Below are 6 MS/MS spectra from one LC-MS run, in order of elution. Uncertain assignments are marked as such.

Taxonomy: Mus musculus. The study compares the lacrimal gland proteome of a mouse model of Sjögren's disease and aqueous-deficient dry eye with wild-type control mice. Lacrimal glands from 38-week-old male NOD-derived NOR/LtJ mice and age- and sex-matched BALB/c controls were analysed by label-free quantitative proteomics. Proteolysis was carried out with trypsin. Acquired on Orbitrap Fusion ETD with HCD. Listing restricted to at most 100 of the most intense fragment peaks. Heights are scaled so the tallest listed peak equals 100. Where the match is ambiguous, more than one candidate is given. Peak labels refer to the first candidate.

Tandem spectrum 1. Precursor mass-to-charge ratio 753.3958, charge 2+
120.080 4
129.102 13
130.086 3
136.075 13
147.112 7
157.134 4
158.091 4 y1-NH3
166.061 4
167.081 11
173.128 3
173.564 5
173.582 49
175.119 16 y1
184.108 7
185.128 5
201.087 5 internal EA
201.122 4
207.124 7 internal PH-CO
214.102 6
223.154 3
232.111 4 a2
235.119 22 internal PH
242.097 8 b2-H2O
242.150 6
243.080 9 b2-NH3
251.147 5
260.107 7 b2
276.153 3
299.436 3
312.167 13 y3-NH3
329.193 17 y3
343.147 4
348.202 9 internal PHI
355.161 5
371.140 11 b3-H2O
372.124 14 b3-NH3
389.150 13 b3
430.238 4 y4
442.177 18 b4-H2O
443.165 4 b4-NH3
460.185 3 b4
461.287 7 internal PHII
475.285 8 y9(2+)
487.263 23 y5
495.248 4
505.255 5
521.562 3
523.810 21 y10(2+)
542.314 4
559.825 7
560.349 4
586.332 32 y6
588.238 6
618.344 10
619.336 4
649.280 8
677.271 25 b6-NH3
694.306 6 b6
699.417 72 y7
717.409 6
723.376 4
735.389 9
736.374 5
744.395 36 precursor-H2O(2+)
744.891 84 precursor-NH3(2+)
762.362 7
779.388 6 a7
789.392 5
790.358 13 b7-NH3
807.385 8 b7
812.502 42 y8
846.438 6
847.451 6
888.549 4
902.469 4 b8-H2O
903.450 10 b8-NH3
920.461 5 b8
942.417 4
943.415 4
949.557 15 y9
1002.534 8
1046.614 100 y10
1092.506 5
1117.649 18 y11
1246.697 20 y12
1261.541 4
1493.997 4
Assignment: QMEAPHIIVGTPGR
Estimated confidence: confident, 99%
Mods: none
Backbone bonds with an ion: 11 of 13
Protein match: Eukaryotic initiation factor 4A-I (Eif4a1, P60843)
Organism: Mus musculus
Neutral mass: 1504.777 Da
Order taken from the database: Q1-M2, P12-G13

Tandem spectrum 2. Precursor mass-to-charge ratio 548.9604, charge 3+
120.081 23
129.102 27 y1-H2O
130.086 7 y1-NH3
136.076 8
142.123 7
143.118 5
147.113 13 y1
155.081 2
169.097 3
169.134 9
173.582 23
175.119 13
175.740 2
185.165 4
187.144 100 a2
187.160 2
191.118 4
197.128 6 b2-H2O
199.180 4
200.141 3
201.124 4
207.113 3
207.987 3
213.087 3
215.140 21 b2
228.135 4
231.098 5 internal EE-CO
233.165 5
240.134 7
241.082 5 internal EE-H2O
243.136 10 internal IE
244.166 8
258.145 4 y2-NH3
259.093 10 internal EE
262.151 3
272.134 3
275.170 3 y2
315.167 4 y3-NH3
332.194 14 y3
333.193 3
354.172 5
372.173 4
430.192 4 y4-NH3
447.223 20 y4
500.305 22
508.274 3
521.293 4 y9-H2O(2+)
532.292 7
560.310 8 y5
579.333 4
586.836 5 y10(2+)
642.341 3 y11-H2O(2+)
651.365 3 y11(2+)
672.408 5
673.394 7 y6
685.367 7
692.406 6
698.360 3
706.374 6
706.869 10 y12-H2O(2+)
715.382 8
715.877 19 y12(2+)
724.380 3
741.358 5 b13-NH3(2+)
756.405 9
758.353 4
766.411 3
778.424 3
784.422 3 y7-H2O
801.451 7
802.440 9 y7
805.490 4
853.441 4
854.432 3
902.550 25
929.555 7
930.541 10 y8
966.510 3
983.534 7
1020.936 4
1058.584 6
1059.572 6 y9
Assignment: TIEELEKELLN(deam)GQK
Estimated confidence: confident, 99%
Mods: deamidation on N11
Backbone bonds with an ion: 12 of 13
Protein match: Glycerol-3-phosphate dehydrogenase 1-like protein (Gpd1l, Q3ULJ0)
Organism: Mus musculus
Neutral mass: 1643.859 Da
Order taken from the database: T1-I2

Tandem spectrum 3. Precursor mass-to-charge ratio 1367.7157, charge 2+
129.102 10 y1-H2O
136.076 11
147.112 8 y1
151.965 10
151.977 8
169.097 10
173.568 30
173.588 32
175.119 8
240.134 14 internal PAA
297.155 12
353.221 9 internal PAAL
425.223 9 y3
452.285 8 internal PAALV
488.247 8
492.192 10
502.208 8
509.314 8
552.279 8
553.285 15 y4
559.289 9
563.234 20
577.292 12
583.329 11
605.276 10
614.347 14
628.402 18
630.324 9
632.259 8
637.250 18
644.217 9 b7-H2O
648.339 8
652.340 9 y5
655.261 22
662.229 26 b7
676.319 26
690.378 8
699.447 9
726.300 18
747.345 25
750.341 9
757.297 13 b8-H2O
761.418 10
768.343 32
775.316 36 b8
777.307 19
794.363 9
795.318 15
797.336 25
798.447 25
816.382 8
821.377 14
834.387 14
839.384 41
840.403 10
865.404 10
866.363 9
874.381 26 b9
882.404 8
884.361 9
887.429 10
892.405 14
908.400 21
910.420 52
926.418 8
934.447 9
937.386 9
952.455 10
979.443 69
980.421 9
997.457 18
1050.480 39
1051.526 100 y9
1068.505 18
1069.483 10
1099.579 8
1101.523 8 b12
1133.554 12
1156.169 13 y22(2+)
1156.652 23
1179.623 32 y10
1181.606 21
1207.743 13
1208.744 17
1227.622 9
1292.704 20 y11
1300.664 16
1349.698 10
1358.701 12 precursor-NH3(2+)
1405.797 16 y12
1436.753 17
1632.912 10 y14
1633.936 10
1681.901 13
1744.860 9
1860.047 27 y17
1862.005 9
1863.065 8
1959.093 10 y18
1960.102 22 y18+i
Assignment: SGEC(mmts)PAALVGGINLLLKPNTSVQFMK isolated at M+1
Estimated confidence: confident, 99%
Mods: methylthio (MMTS) blocking on C4
Backbone bonds with an ion: 13 of 25
Protein match: Fatty acid synthase (Fasn, P19096)
Organism: Mus musculus
Neutral mass: 2733.417 Da (M+1 peak)
Order taken from the database: S1-C4, P5-A7, G10-I12, N13-L14, P18-S21, F24-M25

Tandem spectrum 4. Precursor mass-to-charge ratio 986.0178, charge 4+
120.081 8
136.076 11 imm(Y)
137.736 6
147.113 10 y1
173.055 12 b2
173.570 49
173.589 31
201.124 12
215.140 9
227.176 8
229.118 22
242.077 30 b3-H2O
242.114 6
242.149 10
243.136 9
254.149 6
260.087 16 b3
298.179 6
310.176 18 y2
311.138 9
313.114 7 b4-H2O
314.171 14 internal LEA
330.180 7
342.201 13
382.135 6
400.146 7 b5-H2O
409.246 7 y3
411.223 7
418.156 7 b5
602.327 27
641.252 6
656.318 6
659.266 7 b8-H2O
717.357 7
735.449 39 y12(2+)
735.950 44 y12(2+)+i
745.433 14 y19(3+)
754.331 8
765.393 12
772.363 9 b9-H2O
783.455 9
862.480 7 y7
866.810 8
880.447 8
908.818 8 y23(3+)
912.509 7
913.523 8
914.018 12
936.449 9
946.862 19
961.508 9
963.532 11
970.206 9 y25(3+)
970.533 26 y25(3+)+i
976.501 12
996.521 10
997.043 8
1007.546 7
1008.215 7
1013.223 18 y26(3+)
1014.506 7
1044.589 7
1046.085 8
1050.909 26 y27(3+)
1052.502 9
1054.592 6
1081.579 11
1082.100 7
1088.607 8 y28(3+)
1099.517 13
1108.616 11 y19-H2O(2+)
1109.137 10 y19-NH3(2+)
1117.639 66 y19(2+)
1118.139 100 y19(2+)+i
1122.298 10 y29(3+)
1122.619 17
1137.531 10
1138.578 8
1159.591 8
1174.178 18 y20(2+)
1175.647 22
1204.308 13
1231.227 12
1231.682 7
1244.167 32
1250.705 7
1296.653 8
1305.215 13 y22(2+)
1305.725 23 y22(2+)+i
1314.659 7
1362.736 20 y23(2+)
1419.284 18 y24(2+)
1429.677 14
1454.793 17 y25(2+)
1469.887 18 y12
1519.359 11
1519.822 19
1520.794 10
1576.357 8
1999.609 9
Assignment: DGSASGTTLLEALDC(mmts)ILPPTRPTDKPLRLPLQDVYK isolated at M+1
Estimated confidence: confident, 98%
Mods: methylthio (MMTS) blocking on C15
Backbone bonds with an ion: 18 of 35
Protein match: Elongation factor 1-alpha 1 (Eef1a1, P10126)
Organism: Mus musculus
Neutral mass: 3940.042 Da (M+1 peak)
Order taken from the database: D1-G2, A4-S5, G6-T7, C15-I16, P18-D24, K25-L29, P30-D33

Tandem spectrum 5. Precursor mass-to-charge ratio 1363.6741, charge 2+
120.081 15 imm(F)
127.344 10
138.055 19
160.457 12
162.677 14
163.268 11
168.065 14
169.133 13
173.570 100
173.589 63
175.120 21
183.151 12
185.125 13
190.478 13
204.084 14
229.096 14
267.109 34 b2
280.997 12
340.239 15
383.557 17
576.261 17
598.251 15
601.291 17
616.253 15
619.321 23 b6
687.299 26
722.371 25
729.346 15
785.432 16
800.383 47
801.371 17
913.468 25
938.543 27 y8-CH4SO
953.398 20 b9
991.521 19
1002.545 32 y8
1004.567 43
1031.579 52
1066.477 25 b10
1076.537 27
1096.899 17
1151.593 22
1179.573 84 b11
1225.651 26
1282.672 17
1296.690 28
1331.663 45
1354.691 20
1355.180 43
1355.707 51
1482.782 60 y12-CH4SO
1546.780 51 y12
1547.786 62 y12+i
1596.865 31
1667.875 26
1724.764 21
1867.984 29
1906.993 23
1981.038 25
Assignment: HEPVGVC(mmts)GQIIPWNFPLLM(ox)QAWK isolated at M+1
Estimated confidence: likely, 75%
Other contenders: HEPVGVC(mmts)GQIIPWNFP(ox)LLMQAWK isolated at M+1 - unlikely, 5%
The peaks do not settle the modification site.
Protein match: Aldehyde dehydrogenase, mitochondrial (Aldh2, P47738)
Organism: Mus musculus
Neutral mass: 2725.334 Da (M+1 peak)

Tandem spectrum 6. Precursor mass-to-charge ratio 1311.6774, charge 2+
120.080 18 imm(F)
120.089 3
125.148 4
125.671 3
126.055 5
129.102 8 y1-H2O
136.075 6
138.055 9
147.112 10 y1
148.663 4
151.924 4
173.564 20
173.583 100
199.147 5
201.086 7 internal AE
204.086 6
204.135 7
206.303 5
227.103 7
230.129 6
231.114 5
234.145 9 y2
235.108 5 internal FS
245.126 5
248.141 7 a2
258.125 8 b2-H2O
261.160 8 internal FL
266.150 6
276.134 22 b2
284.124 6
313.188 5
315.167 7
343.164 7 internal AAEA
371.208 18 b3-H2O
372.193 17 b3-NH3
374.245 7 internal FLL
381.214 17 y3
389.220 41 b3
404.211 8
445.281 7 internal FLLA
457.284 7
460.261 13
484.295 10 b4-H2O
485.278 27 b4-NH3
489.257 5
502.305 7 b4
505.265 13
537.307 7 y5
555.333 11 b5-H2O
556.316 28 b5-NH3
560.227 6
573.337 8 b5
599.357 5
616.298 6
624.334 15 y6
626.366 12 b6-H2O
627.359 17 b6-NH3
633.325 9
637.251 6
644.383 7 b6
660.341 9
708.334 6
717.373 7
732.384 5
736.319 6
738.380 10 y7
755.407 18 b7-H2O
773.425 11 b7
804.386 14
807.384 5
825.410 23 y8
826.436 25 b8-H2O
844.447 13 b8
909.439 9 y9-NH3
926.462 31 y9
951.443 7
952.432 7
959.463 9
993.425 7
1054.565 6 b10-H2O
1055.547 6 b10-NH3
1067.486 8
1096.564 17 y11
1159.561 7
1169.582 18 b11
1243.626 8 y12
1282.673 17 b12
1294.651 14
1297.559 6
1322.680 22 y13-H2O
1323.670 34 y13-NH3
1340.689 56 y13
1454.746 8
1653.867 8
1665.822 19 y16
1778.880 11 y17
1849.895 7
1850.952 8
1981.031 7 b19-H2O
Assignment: QFLLAAEAIDD(-h2o)IPFGITSNSGVFSK
Estimated confidence: likely, 80%
Other contenders: QFLLAAEAID(-h2o)DIPFGITSNSGVFSK - unlikely, 10%
The peaks do not settle the modification site.
Protein match: Protein disulfide-isomerase (P4hb, P09103)
Organism: Mus musculus
Neutral mass: 2621.340 Da